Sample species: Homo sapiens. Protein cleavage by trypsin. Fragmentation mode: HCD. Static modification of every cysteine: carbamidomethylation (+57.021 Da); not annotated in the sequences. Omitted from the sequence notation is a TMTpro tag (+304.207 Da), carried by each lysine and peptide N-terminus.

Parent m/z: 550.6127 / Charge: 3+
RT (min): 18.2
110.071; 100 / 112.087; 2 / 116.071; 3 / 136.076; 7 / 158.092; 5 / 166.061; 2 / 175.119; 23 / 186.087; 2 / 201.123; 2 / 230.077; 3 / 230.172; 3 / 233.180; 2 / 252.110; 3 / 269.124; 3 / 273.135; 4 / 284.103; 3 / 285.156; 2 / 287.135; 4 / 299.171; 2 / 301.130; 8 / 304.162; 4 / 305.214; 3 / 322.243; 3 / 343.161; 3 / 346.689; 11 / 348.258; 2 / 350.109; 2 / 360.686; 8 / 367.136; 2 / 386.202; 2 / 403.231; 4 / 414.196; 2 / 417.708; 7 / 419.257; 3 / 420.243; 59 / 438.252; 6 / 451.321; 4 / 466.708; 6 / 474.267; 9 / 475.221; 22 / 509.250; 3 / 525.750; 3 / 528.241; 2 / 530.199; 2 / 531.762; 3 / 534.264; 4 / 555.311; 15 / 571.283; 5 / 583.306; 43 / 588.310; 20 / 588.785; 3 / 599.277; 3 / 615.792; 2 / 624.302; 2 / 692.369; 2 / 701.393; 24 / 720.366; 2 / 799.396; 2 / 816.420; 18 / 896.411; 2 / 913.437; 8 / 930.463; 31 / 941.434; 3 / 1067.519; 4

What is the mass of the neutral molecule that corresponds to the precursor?
First m/z − 1.00728, then × 3: 1648.816 Da.

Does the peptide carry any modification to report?
No reportable modification.

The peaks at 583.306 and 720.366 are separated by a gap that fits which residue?
They sit 137.060 apart, and that matches histidine (H) (residue mass 137.059).

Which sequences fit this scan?
DYHNDLNAVER, firm

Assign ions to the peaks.
110.071 -> Imm-H, 112.087 -> Imm-R-NH3, 136.076 -> Imm-Y, 158.092 -> y1-NH3+, 175.119 -> y1+, 186.087 -> NA internal, 230.077 -> ND internal, 252.110 -> HN internal, 273.135 -> YH-CO internal, 285.156 -> NAV internal, 287.135 -> y2-NH3+, 299.171 -> LNA internal, 301.130 -> YH internal, 304.162 -> y2+, 305.214 -> whole tag, 343.161 -> NDL internal, 360.686 -> b3++, 367.136 -> HND internal, 386.202 -> y3-NH3+, 403.231 -> y3+, 414.196 -> DLNA internal, 417.708 -> b4++, 420.243 -> b1+, 466.708 -> b5-NH3++, 474.267 -> y4+, 475.221 -> b5++, 525.750 -> y9-NH3++, 530.199 -> YHND internal, 531.762 -> b6++, 534.264 -> y9++, 555.311 -> a2+, 571.283 -> y5-NH3+, 583.306 -> b2+, 588.310 -> y5+, 588.785 -> b7++, 615.792 -> y10++, 624.302 -> b8++, 692.369 -> a3+, 701.393 -> y6+, 720.366 -> b3+, 799.396 -> y7-NH3+, 816.420 -> y7+, 913.437 -> y8-NH3+, 930.463 -> y8+, 1067.519 -> y9+

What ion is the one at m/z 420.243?
The signal at m/z 420.243 is annotated b1+: the first residue (D), charge 1+.

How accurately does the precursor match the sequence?
Against the calculated m/z of 550.6116, the error is +2.0 ppm.

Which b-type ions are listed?
b1, b2, b3, b4, b5, b6, b7 and b8.

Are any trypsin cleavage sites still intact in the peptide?
Count: 0.